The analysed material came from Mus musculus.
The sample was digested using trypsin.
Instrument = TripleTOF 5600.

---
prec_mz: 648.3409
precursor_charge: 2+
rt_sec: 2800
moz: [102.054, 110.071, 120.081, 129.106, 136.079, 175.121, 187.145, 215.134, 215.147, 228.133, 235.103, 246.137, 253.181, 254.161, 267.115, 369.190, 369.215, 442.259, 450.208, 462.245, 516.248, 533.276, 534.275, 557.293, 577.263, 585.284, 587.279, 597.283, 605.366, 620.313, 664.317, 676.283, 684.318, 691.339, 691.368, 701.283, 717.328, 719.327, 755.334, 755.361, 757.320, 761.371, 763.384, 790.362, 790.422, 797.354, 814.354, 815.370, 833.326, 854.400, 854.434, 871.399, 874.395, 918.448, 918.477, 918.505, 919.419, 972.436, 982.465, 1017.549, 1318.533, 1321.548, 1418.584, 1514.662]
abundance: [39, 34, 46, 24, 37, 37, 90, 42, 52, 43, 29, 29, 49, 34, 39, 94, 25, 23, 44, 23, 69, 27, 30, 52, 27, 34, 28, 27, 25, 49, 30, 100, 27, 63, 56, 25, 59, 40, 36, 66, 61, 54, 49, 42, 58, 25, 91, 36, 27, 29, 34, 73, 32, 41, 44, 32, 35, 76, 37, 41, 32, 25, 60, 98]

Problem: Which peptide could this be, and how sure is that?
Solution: TLVQVASFAM(+15.99)GR
Reliability: 99%

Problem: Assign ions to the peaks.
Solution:
Imm-F 120.081
y1 175.121
a2 187.145
b4 442.259
y4 450.208
y5 597.283
y6-CH4SO 620.313
y6 684.318
y7 755.361
y8-CH4SO 790.422
y8 854.434
y9 982.465
y10-CH4SO 1017.549

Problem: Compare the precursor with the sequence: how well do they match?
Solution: theoretical_mz=648.3425; error=-2.4 ppm.